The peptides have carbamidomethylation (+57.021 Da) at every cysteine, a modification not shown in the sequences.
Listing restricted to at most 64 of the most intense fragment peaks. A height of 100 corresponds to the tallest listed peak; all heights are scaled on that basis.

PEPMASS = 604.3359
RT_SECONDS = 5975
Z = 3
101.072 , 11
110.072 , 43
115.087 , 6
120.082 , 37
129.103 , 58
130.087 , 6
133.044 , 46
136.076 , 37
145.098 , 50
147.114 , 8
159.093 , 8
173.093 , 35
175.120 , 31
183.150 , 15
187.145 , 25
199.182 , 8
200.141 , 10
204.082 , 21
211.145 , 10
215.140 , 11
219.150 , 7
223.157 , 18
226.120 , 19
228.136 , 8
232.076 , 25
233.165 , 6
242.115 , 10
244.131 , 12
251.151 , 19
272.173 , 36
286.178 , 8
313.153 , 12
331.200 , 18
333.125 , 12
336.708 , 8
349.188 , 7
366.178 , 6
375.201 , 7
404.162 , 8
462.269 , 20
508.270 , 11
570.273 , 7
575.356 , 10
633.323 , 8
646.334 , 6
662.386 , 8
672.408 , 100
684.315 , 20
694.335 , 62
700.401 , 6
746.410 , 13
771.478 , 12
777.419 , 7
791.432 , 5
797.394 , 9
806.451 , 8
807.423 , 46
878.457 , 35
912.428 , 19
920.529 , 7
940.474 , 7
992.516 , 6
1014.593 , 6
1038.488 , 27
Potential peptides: {"HLDFGNIDKVPLSSLR": "99%"}
Modified residues: none
Formula: C81H131N23O24
Calculated mass: 1809.9737 Da
Precursor mass error: +6.7 ppm
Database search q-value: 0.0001
From protein: Uncharacterized protein (CAALFM_CR09330CA, A0A1D8PTZ1)
Protein positions: 748-763
Precursor neutral mass: 1809.986 Da
Peaks accounted for:
y1: 175.120
y4: 462.269
y5: 575.356
y6: 672.408
y6^2+: 336.708
y7: 771.478
y9: 1014.593
b2: 251.151
b3: 366.178
b5: 570.273
b6: 684.315
b7: 797.394
b8: 912.428
a2: 223.157
imm(H): 110.072
imm(F): 120.082

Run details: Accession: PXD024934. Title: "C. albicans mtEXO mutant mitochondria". This one is from Candida albicans. Recorded for this sample: material: isolated mitochondria; extract: FASP trypsin digest. The digestion used trypsin. Peptides were fragmented with HCD and the spectra were recorded on LTQ Orbitrap Elite.